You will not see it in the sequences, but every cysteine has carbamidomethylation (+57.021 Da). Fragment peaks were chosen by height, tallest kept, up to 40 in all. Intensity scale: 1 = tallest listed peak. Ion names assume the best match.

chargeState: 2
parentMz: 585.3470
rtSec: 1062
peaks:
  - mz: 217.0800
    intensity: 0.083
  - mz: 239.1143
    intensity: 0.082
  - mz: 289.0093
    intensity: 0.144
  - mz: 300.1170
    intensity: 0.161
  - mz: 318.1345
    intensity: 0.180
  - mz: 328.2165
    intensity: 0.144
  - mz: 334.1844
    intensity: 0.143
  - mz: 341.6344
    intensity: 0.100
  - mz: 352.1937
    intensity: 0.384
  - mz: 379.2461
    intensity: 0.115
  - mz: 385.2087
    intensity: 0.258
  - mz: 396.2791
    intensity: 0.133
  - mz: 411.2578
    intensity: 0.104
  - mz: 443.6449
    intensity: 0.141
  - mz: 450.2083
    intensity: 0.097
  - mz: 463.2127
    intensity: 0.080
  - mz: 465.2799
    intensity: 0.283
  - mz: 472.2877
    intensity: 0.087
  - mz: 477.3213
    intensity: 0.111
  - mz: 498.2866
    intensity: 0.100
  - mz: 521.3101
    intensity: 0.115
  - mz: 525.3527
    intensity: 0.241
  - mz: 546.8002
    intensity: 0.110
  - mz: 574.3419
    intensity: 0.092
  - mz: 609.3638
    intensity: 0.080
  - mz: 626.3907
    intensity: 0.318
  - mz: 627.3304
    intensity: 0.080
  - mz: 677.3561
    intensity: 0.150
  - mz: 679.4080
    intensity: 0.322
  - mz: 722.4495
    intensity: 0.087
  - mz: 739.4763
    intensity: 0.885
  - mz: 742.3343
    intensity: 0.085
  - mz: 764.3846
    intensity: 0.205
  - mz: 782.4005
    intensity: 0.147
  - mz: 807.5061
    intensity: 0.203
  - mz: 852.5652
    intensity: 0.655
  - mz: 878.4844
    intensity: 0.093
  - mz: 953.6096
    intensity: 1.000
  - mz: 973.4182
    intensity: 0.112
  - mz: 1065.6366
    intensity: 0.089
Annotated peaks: y4 525.3527, y5 626.3907, y6 739.4763, y7 852.5652, y8 953.6096, b2 217.0800, b3 318.1345, b7 782.4005, y5-NH3 609.3638, y6-NH3 722.4495, y9-NH3 1065.6366, b3-H2O 300.1170, b6-H2O 627.3304, b7-H2O 764.3846, int TH 239.1143, int LTH-H2O 334.1844, int LTH 352.1937, int HLK 379.2461, int LLTH 465.2799
Proposed sequence: SETLLTHLKK
Certainty: high, 99%
PTMs: none; Theoretical neutral mass: 1168.6816 Da; Error: -1.8 ppm; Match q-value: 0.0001; Neutral mass: 1168.679 Da

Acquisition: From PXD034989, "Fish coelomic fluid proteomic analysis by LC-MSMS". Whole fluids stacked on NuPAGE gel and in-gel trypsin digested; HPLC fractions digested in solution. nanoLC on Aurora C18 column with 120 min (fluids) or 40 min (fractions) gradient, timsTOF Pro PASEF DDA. Digestion: trypsin. Data acquired on timsTOF Pro.